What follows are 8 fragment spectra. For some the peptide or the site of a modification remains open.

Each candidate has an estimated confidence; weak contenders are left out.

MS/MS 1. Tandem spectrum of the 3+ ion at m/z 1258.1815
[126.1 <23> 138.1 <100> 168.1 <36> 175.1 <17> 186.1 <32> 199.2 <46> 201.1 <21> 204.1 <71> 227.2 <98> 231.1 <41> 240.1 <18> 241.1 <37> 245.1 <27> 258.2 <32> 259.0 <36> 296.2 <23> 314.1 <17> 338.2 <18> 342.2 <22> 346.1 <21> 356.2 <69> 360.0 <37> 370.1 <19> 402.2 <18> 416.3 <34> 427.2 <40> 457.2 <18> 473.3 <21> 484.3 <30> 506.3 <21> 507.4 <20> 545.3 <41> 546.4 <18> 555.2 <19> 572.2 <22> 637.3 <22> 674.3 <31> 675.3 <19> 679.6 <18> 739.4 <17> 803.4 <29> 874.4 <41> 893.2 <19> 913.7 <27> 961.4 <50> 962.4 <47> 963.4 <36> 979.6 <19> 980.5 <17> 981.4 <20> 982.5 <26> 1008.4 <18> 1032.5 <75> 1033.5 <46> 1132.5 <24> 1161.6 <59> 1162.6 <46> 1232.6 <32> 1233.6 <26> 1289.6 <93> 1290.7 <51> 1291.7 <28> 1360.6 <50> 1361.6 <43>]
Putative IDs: no confident match

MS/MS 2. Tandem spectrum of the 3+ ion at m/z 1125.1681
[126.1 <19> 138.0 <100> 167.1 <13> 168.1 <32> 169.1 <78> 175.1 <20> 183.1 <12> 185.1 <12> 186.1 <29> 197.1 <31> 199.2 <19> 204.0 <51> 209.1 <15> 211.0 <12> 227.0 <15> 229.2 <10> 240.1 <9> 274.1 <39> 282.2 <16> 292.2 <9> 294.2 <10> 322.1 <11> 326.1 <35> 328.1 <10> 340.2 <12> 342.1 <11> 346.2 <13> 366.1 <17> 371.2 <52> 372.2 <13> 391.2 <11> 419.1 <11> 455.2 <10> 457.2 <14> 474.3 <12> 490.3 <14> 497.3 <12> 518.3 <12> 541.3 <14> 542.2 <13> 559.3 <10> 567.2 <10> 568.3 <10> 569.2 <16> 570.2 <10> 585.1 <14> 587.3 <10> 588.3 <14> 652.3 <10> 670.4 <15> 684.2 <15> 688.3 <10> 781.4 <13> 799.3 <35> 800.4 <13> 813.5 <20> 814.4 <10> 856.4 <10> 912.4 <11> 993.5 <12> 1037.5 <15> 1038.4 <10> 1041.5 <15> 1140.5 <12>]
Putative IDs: unassigned

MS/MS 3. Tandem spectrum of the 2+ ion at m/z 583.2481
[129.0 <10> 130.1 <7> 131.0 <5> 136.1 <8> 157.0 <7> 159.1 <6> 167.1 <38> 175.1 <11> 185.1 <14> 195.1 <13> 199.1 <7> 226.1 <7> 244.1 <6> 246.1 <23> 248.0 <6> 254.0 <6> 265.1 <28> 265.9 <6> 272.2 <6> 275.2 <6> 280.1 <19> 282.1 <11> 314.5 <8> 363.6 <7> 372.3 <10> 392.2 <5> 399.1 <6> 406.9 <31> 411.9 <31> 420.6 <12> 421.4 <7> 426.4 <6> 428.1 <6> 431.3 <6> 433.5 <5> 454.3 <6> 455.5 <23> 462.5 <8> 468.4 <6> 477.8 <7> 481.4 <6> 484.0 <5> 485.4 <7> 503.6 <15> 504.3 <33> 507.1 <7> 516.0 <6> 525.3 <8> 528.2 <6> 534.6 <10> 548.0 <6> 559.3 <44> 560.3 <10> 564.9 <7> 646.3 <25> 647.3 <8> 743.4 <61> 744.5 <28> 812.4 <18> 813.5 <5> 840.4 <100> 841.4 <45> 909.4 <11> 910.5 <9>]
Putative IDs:
1) ASPS(ph)PSPSEAR | very high, 99%
From protein: Proline-rich transmembrane protein 2 (Prrt2, E9PUL5) | Organism: Mus musculus
Annotated peaks:
y1-18 157.0
b2 159.1
y1 175.1
y2 246.1
y5(2+) 280.1
y7(2+) 372.3
y8-98(2+) 406.9
y9-98(2+) or y8(2+) 455.5
y9(2+) 504.3
precursor-98(2+) 534.6
y5 559.3
y5+i 560.3
y6 646.3
y6+i 647.3
y7 743.4
y7+i 744.5
y8-98 812.4
y8-98+i 813.5
y9-98 909.4

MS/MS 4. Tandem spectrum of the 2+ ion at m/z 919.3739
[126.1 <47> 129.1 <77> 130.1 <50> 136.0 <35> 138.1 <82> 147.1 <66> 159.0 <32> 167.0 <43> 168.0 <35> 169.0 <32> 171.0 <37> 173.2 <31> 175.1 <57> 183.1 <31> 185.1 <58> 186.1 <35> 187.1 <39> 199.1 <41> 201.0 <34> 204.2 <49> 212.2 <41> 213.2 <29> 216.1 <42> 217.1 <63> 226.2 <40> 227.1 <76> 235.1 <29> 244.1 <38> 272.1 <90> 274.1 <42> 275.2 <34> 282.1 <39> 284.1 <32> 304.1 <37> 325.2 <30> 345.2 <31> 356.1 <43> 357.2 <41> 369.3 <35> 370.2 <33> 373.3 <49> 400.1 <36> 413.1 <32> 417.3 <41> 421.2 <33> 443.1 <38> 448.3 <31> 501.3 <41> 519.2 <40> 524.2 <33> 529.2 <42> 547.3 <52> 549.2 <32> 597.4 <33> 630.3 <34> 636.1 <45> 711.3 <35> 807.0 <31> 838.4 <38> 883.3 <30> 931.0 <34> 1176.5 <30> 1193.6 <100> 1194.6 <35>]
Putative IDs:
1) SDS(ph)FGAPEESDSTLSTK | low, 55%
2) S(ph)DSFGAPEESDSTLSTK | very low, 35%
From protein: NAC-alpha domain-containing protein 1 (Nacad, Q5SWP3) | Organism: Mus musculus
Annotated peaks (best match):
y1-18 129.1
y1 147.1
a2 175.1
b2-18 185.1
b3-98 272.1
y4 448.3
b6-98 547.3
y5 549.2
y11(2+) 597.4
y8 838.4
y11 1193.6
y11+i 1194.6

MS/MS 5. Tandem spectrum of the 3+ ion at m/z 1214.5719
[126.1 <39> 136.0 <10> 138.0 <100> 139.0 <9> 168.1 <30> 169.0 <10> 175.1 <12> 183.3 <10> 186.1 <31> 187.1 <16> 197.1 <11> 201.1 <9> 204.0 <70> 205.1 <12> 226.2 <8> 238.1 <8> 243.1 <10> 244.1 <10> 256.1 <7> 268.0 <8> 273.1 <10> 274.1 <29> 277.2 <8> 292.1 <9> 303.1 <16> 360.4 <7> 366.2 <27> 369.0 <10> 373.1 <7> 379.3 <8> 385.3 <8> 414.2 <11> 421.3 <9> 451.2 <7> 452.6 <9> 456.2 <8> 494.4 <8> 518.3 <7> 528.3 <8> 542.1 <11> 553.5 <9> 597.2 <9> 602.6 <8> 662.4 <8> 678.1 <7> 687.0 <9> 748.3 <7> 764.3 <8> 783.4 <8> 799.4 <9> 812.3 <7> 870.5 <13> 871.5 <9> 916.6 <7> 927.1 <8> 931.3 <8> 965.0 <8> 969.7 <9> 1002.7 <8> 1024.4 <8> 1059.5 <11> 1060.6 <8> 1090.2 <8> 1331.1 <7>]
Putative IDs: not identified

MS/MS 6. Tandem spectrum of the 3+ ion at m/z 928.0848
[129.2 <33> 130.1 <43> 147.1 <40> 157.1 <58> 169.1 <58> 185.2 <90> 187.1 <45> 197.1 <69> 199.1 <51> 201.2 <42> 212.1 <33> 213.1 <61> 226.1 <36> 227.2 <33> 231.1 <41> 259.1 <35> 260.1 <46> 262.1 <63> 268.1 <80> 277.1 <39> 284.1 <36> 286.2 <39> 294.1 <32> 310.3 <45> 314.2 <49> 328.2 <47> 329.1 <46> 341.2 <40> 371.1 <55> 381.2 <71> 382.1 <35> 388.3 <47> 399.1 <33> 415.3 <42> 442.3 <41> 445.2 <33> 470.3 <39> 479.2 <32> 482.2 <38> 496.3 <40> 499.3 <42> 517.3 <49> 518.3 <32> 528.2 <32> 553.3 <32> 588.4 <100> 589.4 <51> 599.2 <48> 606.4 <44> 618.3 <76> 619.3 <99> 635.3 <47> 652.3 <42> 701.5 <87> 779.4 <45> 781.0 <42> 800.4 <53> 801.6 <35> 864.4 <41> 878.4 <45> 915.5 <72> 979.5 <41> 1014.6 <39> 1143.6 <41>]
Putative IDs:
1) ALLT(ph)PQDEECADGDTEVDVIAEQLK | high, 90%
2) ALLTPQDEECADGDT(ph)EVDVIAEQLK | very low, 5%
From protein: DmX-like protein 2 (Dmxl2, Q8BPN8) | Organism: Mus musculus
Annotated peaks (best match):
y1 147.1
a2 157.1
b2 185.2
y2 260.1
y3 388.3
b4 479.2
y4 517.3
y5 588.4
y5+i 589.4
b6-98 606.4
y6 701.5
y7 800.4
y7+i 801.6
y8 915.5
b9-98 979.5
y9 1014.6
y10 1143.6

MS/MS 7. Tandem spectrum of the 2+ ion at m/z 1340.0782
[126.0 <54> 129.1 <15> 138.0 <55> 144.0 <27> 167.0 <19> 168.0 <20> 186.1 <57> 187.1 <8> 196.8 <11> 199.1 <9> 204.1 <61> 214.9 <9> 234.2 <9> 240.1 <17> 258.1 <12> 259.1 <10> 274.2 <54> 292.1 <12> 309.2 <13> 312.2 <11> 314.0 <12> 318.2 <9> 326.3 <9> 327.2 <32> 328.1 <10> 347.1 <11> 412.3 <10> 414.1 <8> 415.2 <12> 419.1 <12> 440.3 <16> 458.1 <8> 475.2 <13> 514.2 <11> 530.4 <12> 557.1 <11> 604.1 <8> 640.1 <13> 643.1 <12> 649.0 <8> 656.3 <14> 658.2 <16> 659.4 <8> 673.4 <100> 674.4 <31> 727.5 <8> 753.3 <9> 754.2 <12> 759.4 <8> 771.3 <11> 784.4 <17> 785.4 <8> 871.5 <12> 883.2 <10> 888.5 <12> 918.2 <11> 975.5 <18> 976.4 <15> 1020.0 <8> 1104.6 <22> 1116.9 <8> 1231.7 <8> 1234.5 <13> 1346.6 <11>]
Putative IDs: unidentified

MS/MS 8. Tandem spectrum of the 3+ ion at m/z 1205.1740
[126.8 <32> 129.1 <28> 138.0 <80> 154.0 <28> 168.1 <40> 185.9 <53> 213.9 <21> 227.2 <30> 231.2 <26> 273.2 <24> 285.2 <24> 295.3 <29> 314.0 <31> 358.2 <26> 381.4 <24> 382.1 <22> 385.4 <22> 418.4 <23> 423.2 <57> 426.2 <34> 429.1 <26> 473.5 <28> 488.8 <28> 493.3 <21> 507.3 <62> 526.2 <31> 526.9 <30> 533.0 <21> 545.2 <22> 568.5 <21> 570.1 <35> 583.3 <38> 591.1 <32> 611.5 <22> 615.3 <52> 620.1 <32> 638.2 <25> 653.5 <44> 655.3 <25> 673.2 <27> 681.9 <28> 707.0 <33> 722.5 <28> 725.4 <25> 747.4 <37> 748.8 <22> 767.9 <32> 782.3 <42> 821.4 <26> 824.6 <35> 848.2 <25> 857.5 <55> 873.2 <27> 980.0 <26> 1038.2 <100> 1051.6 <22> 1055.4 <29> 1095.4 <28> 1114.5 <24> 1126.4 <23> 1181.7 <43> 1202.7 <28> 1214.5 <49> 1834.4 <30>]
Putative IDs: no confident match

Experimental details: organism=Mus musculus. Instrument for these spectra: Orbitrap Fusion Lumos. Fragments were measured at unit resolution, so match them within 0.5 m/z.